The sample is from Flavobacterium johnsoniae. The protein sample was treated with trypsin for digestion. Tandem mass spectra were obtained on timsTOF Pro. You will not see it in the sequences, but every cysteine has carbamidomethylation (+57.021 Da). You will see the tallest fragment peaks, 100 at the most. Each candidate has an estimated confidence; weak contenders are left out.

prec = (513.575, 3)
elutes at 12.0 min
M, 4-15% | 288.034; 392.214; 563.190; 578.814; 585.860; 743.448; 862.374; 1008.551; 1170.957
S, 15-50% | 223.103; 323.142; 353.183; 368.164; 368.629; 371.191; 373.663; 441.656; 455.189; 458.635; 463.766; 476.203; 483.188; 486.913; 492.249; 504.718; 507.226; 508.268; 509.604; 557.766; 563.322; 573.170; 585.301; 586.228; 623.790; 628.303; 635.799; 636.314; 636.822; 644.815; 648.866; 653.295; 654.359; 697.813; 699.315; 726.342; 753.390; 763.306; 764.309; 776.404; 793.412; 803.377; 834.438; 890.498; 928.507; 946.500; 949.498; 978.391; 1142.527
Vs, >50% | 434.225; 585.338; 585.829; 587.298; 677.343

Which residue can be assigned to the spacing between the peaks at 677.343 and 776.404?
The step is 99.061; valine (V) has residue mass 99.068 and matches it.

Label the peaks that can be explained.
{"y4": 434.225, "y6 +DK": 677.343, "y7 +V": 776.404, "y10 2+ +HM(ox)L": 587.298, "y11 2+ +D": 644.815, "y12 2+ +Y": 726.342, "b6": 763.306, "b7 +V": 862.374, "y11-H2O 2+": 635.799, "b5-CH4SO": 586.228, "int(YDHM(ox))": 563.190}

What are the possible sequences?
SYDHM(ox)LVDKSAEK (confident, 99%)